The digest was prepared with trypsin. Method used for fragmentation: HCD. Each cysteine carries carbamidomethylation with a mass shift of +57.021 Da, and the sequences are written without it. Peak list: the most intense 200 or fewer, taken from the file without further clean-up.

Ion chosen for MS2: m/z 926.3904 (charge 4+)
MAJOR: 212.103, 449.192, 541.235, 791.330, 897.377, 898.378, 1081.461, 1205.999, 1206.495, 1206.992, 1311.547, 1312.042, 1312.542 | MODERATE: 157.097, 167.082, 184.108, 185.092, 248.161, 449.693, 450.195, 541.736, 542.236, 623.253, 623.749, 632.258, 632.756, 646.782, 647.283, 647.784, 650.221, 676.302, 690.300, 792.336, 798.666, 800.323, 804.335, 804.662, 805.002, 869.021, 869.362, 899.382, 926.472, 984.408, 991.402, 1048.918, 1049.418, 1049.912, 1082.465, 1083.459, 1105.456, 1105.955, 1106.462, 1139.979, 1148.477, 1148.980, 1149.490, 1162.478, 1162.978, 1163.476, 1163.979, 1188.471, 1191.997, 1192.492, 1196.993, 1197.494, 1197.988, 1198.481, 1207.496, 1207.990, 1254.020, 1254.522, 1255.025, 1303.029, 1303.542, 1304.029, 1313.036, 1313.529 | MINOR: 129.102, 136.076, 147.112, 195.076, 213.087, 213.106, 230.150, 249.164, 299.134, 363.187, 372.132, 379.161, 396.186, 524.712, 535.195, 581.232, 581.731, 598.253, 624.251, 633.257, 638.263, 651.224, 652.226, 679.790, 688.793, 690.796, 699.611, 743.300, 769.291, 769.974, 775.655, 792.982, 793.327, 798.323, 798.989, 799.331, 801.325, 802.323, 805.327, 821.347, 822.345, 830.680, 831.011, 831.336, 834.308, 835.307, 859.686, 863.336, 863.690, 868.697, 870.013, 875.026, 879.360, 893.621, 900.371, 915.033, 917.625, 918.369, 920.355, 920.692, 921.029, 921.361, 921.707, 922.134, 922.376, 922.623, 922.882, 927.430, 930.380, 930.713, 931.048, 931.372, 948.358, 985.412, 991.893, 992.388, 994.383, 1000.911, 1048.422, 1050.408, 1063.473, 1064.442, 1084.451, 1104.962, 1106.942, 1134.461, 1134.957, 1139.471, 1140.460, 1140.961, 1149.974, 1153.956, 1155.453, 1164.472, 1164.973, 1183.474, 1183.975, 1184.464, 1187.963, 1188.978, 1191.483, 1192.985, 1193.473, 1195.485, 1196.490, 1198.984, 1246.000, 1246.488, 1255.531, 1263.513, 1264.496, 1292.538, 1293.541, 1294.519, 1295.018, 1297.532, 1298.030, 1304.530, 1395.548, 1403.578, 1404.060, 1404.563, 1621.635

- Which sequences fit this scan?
  DPYSRGDPCNTICCREDLNSPNPSPGGCYDTK
Est. probability: 0.99

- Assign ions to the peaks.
  897.377 [y8], 449.192 [y8^2+], 1206.495 [b20^2+ M+1], 898.378 [y8 M+1], 1312.042 [b22^2+ M+1], 1081.461 [y10], 212.103 [internal PN], 1205.999 [b20^2+], 541.235 [y10^2+], 1311.547 [b22^2+], 1312.542 [b22^2+ M+2], 1206.992 [b20^2+ M+2], 791.330 [b7], 1197.494 [b20-18^2+ M+1], 185.092 [a2], 248.161 [y2], 646.782 [y12^2+], 1207.496 [b20^2+ M+3], 449.693 [y8^2+ M+1], 1082.465 [y10 M+1], 1105.456 [b18^2+], 647.283 [y12^2+ M+1], 1313.036 [b22^2+ M+3], 1196.993 [b20-18^2+], 1197.988 [b20-18^2+ M+2], 541.736 [y10^2+ M+1], 650.221 [internal PGGCYD], 1048.918 [b17^2+], 1105.955 [b18^2+ M+1], 899.382 [y8 M+2], 1049.418 [b17^2+ M+1], 800.323 [y7], 632.258 [b11^2+], 1106.462 [b18^2+ M+2], 792.336 [b7 M+1], 623.253 [b11-18^2+], 676.302 [b6], 984.408 [y9], 1083.459 [y10 M+2], 1303.029 [b22-17^2+], 623.749 [b11-18^2+ M+1], 804.335 [b20^3+], 1198.481 [b20-18^2+ M+3], 1049.912 [b17^2+ M+2], 184.108 [internal PN-28], 647.784 [y12^2+ M+2], 690.300 [y13^2+], 450.195 [y8^2+ M+2], 632.756 [b11^2+ M+1], 542.236 [y10^2+ M+2], 991.402 [b16^2+], 985.412 [y9 M+1], 1050.408 [b17^2+ M+3], 213.106 [internal PN M+1], 679.790 [b12-18^2+], 651.224 [internal PGGCYD M+1], 624.251 [b11-18^2+ M+2], 1246.000 [b21-17^2+], 801.325 [y7 M+1], 299.134 [internal NSP], 1263.513 [b11], 1292.538 [y12], 1195.485 [y11], 396.186 [internal SPNP], 249.164 [y2 M+1], 147.112 [y1], 129.102 [y1-18], 743.300 [y6], 372.132 [internal PCN], 690.796 [y13^2+ M+1], 524.712 [b9^2+], 879.360 [y8-18], 230.150 [y2-18], 581.731 [b10^2+], 363.187 [y3], 1048.422 [b9], 688.793 [b12^2+], 699.611 [b17^3+], 638.263 [y12-17^2+], 1153.956 [b19-17^2+], 633.257 [b11^2+ M+2], 1155.453 [y20-17^2+], 195.076 [b2-18], 136.076 [Y immonium], 1196.490 [y11 M+1], 1064.442 [y10-17], 918.369 [b15-17^2+], 1293.541 [y12 M+1], 1403.578 [b24^2+], 535.195 [internal PGGCY], 598.253 [y11^2+], 922.134 [prec-17^4+], 213.087 [b2], 802.323 [y7 M+2], 652.226 [internal PGGCYD M+2]

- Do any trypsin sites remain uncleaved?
  2, C-terminal to R5 and R15.

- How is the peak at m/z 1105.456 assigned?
  You are looking at b18^2+ at m/z 1105.456, which corresponds to the first 18 residues (DPYSRGDPCNTICCREDL), charge 2+.

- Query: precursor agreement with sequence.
  Theoretical m/z = 926.3883, thus error = +2.3 ppm.